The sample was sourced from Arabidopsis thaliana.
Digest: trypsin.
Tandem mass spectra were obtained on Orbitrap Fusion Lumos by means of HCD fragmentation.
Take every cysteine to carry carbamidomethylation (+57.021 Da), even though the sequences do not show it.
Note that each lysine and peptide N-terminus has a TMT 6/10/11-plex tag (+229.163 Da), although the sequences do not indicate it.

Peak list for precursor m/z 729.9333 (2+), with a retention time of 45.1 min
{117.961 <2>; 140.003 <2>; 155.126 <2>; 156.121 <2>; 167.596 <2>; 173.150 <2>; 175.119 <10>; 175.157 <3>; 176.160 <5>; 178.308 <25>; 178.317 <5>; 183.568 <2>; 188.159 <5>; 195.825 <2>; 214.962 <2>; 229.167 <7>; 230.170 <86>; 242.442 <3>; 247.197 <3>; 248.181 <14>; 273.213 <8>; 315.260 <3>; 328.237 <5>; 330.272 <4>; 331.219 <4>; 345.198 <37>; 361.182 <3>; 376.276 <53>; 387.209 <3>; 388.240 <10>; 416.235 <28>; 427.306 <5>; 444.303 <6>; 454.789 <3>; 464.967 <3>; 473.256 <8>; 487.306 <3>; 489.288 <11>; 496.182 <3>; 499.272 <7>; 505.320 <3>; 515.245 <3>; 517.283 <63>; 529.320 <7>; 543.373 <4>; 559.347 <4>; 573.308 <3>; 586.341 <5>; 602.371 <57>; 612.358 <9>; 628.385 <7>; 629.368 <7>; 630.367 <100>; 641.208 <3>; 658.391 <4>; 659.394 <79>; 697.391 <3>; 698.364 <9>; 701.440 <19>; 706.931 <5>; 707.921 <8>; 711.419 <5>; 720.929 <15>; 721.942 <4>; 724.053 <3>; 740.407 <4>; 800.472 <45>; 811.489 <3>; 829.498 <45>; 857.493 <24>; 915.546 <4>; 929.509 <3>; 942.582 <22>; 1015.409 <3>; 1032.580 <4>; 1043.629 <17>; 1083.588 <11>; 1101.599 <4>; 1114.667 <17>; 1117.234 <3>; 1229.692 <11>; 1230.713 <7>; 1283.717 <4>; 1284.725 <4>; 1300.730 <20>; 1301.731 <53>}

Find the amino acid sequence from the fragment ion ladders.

The 2+ precursor at m/z 729.9333 corresponds to a neutral mass of 1457.852 Da.

Start at 19.018 (water plus a proton) and follow the y series from the C-terminus:
y1 376.276: +357.258 = K(+229.16)
y2 505.320: +129.044 = E
y3 602.371: +97.051 = P
y4 659.394: +57.023 = G
y6 829.498: +170.104 = a gap (could be A + V, or G + L/I, in either order)
y7 942.582: +113.084 = L/I
y8 1043.629: +101.047 = T
y9 1114.667: +71.038 = A
From the end of the y ladder to the whole peptide (MH+): 344.19 = D with the terminal +229.16

From the N-terminus, the b series, with one proton (1.007) as its origin:
b1 345.198: +344.191 = D with the terminal +229.16
b2 416.235: +71.037 = A
b3 517.283: +101.048 = T
b4 630.367: +113.084 = L/I
b6 800.472: +170.105 = a gap (could be A + V, or G + L/I, in either order)
b7 857.493: +57.021 = G
b9 1083.588: +226.095 = a gap (could be E + P, in either order)
From the last b ion to the whole peptide (MH+, less water): 357.26 = K(+229.16)

Putting the steps together: DATL<170.105>GPEK. This is not a full sequence. L stands for leucine or isoleucine, which have the same mass.

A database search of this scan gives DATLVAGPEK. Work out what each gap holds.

The gap of 170.105 is VA, calculated 170.106.
Peptide mass: 1457.850 Da (calculated).

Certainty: almost certain
Fragment matches:
y1 376.28
y2 505.32
y3 602.37
y4 659.39
y6 829.50
y7 942.58
y8 1043.63
y9 1114.67
b1 345.20
b2 416.24
b3 517.28
b4 630.37
b6 800.47
b7 857.49
b9 1083.59
y2-H2O 487.31
y6-H2O 811.49
b3-H2O 499.27
b4-H2O 612.36
b5-H2O 711.42
a2 388.24
a3 489.29
precursor-H2O++ 720.93
tag ion 230.17